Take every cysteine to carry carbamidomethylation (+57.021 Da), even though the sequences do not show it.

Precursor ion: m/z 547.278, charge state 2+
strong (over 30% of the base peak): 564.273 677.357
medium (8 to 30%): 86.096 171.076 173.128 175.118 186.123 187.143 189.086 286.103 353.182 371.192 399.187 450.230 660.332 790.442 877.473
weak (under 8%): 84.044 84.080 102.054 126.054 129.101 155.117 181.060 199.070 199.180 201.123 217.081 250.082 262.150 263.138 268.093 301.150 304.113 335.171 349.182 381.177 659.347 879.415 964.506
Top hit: ESSILNTSSR, almost certain
Mods: none | Elemental formula: C43H76N14O19 | Cleavages seen: 9 of 9 | Organism: Pisum sativum | Order not fixed by the main ion series: none
Fragment assignments: 677.357 (y6) | 564.273 (y5) | 86.096 (imm L/I) | 877.473 (y8) | 450.230 (y4) | 286.103 (b3-H2O) | 790.442 (y7) | 173.128 (internal SI-CO) | 660.332 (y6-NH3) | 399.187 (b4-H2O) | 175.118 (y1) | 189.086 (a2) | 349.182 (y3) | 199.070 (b2-H2O) | 659.347 (y6-H2O) | 84.044 (imm E-H2O) | 304.113 (b3) | 201.123 (internal SI) | 217.081 (b2) | 102.054 (a1) | 262.150 (y2) | 964.506 (y9)

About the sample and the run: Sample: Lathyrus oleraceus. Conditions of this sample: material: chloroplast membrane fraction; extract: sucrose gradient membrane fraction, in-gel tryptic digest. The enzyme used for digestion was trypsin. Instrument = Orbitrap Eclipse.